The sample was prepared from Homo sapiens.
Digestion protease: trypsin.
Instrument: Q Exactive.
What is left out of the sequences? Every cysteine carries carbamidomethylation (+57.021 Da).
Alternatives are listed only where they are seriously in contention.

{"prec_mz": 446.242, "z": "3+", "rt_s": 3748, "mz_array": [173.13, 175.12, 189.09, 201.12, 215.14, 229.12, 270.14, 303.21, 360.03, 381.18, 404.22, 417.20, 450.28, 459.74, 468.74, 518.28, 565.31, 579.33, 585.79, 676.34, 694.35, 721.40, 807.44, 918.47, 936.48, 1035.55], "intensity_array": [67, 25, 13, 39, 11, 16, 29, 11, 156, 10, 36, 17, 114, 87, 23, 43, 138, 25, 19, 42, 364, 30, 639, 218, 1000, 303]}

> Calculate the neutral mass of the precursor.
The expression (m/z − 1.00728) × 3 evaluates to 1335.704 Da.

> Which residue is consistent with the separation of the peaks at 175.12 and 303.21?
The spacing of 128.09 matches lysine (K), whose residue mass is 128.09.

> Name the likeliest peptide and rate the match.
ISTVELEDFKR
Confidence: 0.99

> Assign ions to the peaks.
173.13 = a2, 175.12 = y1, 189.09 = int(ST), 201.12 = b2, 229.12 = int(VE), 303.21 = y2, 404.22 = y6²⁺, 417.20 = int(STVE), 450.28 = y3, 459.74 = y7-H2O²⁺, 468.74 = y7²⁺, 518.28 = y8²⁺, 565.31 = y4, 676.34 = y5-H2O, 694.35 = y5, 807.44 = y6, 918.47 = y7-H2O, 936.48 = y7, 1035.55 = y8